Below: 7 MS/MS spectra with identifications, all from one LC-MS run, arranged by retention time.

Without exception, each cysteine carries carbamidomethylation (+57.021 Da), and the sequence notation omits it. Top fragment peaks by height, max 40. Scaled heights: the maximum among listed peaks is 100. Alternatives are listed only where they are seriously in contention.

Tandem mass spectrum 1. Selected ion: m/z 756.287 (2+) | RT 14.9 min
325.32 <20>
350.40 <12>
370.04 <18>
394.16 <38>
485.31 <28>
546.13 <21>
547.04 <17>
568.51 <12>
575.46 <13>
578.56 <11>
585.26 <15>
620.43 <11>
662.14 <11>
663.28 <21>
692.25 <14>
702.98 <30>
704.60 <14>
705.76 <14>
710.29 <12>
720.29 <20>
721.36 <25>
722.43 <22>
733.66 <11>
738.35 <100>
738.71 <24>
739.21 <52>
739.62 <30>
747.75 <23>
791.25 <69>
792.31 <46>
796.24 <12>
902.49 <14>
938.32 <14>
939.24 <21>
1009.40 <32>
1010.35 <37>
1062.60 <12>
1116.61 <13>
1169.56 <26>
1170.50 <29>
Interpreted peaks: 325.32: b4-H2O; 485.31: b5-H2O; 546.13: a6; 585.26: y10^2; 663.28: y12^2; 721.36: b7; 791.25: y7; 792.31: y7+i; 938.32: y8; 1009.40: y9; 1169.56: y10
ID: EGGVCAM[Oxidation]DEDNGNK
Probability correct: 99%
Other possibilities: none
Elemental formula: C56H90N18O27S2 | Calculated mass: 1510.5664 Da | Intensity explained: 33% | Order taken from the database: E1-G2, G3-V4, D8-K14

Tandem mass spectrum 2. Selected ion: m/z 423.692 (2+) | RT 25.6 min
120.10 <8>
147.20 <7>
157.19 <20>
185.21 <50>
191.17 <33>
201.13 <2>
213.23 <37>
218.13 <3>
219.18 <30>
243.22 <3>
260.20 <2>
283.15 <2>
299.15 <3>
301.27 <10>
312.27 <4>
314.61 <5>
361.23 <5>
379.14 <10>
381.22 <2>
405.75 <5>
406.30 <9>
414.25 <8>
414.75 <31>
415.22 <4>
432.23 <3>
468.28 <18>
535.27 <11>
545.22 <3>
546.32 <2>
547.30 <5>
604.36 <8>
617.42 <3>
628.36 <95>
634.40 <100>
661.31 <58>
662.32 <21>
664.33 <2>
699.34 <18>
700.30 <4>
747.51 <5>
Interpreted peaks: 147.20: y1; 191.17: a2; 218.13: y2; 219.18: b2; 361.23: b3-H2O; 379.14: b3; 381.22: y3; 414.75: prec-H2O^2; 468.28: y4; 628.36: y5; 699.34: y6; 700.30: b6
ID: FACSYAK
Probability correct: 99%
Other possibilities: none
Elemental formula: C38H55N9O11S | Calculated mass: 845.3742 Da | Intensity explained: 39% | Order taken from the database: none

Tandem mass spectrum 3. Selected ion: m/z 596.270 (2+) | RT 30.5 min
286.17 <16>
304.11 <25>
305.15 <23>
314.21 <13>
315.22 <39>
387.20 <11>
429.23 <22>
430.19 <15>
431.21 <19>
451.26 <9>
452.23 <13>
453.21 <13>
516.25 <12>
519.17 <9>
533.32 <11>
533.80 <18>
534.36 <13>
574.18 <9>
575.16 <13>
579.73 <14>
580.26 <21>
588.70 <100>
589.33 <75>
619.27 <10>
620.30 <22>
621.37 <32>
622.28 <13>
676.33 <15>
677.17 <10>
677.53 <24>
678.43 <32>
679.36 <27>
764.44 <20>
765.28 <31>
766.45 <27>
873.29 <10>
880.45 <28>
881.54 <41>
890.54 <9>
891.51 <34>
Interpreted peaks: 286.17: a4 or y2-H2O; 304.11: y2; 314.21: b4; 429.23: b5; 451.26: y3; 516.25: b6; 619.27: y5; 676.33: y6
ID: AGGQDSGPAFER
Probability correct: 90%
Other possibilities: none
Elemental formula: C49H74N16O19 | Calculated mass: 1190.5316 Da | Intensity explained: 14% | Order taken from the database: A1-Q4, P8-A9, E11-R12

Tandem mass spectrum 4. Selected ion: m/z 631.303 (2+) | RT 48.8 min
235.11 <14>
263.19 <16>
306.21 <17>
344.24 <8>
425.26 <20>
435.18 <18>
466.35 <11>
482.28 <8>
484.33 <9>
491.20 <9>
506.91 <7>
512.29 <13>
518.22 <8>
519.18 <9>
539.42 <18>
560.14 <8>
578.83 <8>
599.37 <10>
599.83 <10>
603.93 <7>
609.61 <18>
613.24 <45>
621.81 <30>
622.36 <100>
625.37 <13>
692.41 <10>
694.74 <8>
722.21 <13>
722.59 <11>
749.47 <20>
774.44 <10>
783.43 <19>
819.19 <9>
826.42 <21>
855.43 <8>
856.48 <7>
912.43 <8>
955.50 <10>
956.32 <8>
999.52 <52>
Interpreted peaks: 235.11: a2; 263.19: b2; 425.26: y3; 518.22: b5-H2O; 622.36: prec-H2O^2; 625.37: y5; 783.43: y7; 912.43: y8; 999.52: y9
ID: VYSEGTSISYR
Probability correct: 99%
Other possibilities: none
Elemental formula: C55H84N14O20 | Calculated mass: 1260.5986 Da | Intensity explained: 38% | Order taken from the database: V1-Y2, G5-T6, S7-I8, S9-R11

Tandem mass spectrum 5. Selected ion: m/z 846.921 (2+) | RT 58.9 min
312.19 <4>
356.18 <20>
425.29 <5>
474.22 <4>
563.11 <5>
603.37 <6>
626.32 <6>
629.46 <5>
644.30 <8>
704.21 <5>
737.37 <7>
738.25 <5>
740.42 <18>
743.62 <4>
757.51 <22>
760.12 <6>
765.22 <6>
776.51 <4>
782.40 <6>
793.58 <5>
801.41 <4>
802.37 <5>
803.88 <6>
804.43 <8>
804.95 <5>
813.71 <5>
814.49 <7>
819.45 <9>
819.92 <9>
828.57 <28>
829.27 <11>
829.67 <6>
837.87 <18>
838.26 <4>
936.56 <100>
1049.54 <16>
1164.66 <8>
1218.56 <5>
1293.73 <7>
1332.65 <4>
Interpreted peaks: 603.37: y4; 626.32: b6-H2O; 644.30: b6; 740.42: y5; 757.51: b7; 837.87: prec-H2O^2; 936.56: y7; 1049.54: y8; 1164.66: y9; 1218.56: b11; 1293.73: y10; 1332.65: b12
ID: ITGQEDIPVHQNWR
Probability correct: 99%
Other possibilities: none
Elemental formula: C74H113N23O23 | Calculated mass: 1691.8380 Da | Intensity explained: 52% | Order taken from the database: I1-Q4, P8-V9, W13-R14

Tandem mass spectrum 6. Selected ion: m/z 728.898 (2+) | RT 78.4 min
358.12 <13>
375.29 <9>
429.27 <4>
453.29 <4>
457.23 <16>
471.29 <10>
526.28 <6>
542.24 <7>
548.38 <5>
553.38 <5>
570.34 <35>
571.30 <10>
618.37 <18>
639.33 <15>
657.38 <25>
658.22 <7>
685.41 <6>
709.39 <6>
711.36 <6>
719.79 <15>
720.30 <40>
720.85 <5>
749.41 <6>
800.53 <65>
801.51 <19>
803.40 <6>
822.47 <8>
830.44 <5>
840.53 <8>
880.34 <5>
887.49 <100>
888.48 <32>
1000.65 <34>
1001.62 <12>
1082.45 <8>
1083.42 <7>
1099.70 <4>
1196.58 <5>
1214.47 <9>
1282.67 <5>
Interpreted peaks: 358.12: b3; 375.29: y3; 429.27: a4; 457.23: b4; 471.29: y4-NH3; 542.24: a5; 570.34: b5; 571.30: b5+i; 639.33: b6-H2O; 657.38: b6; 658.22: b6+i; 685.41: y6-H2O; 720.30: prec-H2O^2; 800.53: y7; 801.51: y7+i; 887.49: y8; 888.48: y8+i; 1000.65: y9; 1001.62: y9+i; 1099.70: y10; 1282.67: b12
ID: VEEVLSPSQLTVR
Probability correct: 99%
Other possibilities: none
Elemental formula: C63H109N17O22 | Calculated mass: 1455.7933 Da | Intensity explained: 77% | Order taken from the database: V1-E3, P7-L10, T11-V12

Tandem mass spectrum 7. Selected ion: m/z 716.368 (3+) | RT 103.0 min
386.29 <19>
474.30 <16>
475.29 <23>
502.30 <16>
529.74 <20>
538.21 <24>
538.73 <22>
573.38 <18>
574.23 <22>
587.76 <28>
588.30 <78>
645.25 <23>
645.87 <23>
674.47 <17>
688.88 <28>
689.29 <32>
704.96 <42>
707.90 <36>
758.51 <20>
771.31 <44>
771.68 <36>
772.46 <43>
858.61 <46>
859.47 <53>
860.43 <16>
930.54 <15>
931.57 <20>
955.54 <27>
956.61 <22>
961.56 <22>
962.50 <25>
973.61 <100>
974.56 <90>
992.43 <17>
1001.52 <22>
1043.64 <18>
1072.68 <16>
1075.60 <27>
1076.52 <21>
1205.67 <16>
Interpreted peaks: 386.29: y7^2; 474.30: y4; 538.21: b9^2; 587.76: b10^2; 645.25: b11^2; 674.47: y6; 689.29: b12^2; 771.68: y7; 858.61: y8; 955.54: y9-H2O; 961.56: b8; 973.61: y9; 1072.68: y10; 1075.60: b9; 1076.52: b9+i
ID: ATYFHDLLNVDSPEATLIK
Probability correct: 90%
Other possibilities: none
Elemental formula: C98H151N23O31 | Calculated mass: 2146.0946 Da | Intensity explained: 38% | Order taken from the database: A1-L8, E14-A15, T16-K19

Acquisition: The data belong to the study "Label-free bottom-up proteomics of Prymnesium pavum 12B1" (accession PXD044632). Biological source: Prymnesium parvum. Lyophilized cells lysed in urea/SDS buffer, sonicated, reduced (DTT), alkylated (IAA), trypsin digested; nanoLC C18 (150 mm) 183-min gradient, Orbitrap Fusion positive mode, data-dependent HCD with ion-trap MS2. The digest was prepared with trypsin. Fragment spectra were generated by CID and measured on Orbitrap Fusion. Fragment m/z values are accurate only to about 0.5.